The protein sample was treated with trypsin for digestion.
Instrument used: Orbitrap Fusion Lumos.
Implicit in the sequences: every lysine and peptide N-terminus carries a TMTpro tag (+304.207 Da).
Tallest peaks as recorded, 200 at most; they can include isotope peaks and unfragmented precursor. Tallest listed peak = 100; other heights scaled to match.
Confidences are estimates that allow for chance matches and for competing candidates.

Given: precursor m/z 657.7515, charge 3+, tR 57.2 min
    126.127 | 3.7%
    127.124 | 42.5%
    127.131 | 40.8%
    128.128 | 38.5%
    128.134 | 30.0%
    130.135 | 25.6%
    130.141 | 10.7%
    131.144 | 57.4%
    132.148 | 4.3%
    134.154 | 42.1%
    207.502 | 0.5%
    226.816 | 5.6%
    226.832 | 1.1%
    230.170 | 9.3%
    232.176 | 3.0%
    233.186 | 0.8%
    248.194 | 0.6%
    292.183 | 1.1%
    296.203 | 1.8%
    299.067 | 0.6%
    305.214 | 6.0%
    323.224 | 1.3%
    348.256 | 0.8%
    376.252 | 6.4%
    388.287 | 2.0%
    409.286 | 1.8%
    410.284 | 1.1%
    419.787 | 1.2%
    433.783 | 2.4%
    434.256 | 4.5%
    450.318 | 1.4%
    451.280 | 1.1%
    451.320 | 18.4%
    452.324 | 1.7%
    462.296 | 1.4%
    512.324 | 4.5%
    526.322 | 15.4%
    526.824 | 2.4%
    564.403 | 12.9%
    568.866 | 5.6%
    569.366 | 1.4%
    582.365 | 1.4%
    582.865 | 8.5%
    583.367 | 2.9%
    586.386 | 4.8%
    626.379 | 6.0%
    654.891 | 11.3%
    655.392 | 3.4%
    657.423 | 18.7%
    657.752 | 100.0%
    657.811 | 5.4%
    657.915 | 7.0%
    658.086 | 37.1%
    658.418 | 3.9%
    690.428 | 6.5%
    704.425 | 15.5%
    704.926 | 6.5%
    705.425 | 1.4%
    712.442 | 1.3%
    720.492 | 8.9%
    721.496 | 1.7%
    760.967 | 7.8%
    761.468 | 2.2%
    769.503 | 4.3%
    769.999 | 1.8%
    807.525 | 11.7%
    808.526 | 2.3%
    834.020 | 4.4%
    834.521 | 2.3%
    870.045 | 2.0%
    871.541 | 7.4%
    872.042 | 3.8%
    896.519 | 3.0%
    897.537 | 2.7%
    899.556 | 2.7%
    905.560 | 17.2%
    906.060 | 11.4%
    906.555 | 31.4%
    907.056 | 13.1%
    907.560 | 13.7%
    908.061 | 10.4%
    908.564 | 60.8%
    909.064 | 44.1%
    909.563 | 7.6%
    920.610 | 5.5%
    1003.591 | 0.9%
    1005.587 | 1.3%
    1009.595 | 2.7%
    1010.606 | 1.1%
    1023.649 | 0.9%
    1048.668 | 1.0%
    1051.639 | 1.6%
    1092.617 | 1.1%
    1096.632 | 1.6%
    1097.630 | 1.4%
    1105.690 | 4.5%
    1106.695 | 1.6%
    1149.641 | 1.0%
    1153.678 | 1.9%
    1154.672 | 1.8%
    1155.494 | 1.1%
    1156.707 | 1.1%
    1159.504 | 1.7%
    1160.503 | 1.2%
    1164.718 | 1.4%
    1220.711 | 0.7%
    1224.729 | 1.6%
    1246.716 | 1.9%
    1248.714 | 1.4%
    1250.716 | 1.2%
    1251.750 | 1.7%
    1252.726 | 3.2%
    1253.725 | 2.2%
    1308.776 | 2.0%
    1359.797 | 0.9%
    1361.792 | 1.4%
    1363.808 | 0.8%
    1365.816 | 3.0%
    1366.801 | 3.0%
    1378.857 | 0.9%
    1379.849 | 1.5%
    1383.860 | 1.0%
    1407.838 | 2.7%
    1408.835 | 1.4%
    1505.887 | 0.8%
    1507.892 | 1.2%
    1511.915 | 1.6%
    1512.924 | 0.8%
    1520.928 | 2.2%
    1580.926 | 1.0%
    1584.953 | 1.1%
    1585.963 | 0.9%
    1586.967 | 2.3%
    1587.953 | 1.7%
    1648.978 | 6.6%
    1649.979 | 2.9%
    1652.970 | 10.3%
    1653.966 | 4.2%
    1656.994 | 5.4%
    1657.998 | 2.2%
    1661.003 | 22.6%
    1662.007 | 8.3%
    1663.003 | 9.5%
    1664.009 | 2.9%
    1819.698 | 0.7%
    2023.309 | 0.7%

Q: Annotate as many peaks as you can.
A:
451.320  y1 +K
564.403  y2 +I
720.492  y4 +GV
807.525  y5 +S
920.610  y6 +L
1048.668  y7 +Q
1105.690  y8 +G
769.503  y9^2+ +K
434.256  b1 +E
433.783  b2^2+ +K
462.296  b3^2+ +G
1051.639  b4 +Q
526.322  b4^2+
1164.718  b5 +L
582.865  b5^2+
1251.750  b6 +S
626.379  b6^2+
1308.776  b7 +G
654.891  b7^2+
1407.838  b8 +V
704.425  b8^2+
1520.928  b9 +I
760.967  b9^2+
906.555  b3-17
1023.649  a4
1379.849  a8
657.752  precursor^3+
305.214  intact tag
126.127  reporter ion
127.124  reporter ion
127.131  reporter ion
128.128  reporter ion
128.134  reporter ion
130.135  reporter ion
130.141  reporter ion
131.144  reporter ion
132.148  reporter ion
134.154  reporter ion
452.324  y1 iso1
526.824  b4^2+ iso1
583.367  b5^2+ iso1
655.392  b7^2+ iso1
658.086  precursor^3+ iso1
658.418  precursor^3+ iso2
704.926  b8^2+ iso1
705.425  b8^2+ iso2
721.496  y4 iso1
761.468  b9^2+ iso1
769.999  y9^2+ iso1
808.526  y5 iso1
907.560  b3-17 iso1
1106.695  y8 iso1
1408.835  b8 iso1

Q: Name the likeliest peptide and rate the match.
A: EKGQLSGVIK (99%)

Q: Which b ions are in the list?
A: b1, b2, b3, b4, b5, b6, b7, b8 and b9.